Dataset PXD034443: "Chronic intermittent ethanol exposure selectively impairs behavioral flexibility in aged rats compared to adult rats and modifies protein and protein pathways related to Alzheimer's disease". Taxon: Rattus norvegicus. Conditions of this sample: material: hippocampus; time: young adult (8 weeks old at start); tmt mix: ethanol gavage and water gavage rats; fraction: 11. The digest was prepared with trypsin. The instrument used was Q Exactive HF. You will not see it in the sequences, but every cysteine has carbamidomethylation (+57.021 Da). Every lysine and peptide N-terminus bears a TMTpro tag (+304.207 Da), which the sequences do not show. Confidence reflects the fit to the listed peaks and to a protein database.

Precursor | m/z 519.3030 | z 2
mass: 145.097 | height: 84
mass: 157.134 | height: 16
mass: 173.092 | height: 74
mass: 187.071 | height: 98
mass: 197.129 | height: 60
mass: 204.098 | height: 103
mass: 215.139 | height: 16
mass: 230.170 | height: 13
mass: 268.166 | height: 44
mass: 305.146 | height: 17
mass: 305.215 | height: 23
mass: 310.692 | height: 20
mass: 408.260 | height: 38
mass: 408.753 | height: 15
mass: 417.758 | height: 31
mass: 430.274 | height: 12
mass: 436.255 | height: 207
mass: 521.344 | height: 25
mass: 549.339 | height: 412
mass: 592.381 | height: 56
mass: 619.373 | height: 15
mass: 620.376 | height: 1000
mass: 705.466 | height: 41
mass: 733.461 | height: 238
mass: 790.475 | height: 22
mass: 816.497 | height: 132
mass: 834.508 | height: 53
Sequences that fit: {"MLAITAN": "98%"}
PTMs: only the fixed ones | Formula: C39[13C]7H81N9[15N]2O13S | Matched intensity: 93% | Bond coverage: 5 of 6 | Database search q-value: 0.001 | Protein match: Dynamin-like GTPase OPA1, mitochondrial (Opa1, Q2TA68) | Protein positions: 886-892 | Precursor neutral mass: 1036.591 Da | Peptide ends: one end was not made by the enzyme | Order taken from the database: A6-N7
Annotated peaks:
- 204.098: y2
- 305.146: y3
- 436.255: b1
- 549.339: b2
- 620.376: b3
- 733.461: b4
- 834.508: b5
- 187.071: y2-NH3
- 816.497: b5-H2O
- 408.260: a1
- 521.344: a2
- 592.381: a3
- 705.466: a4
- 145.097: internal-TA-CO
- 173.092: internal-TA
- 197.129: internal-IT-H2O
- 215.139: internal-IT
- 305.215: whole tag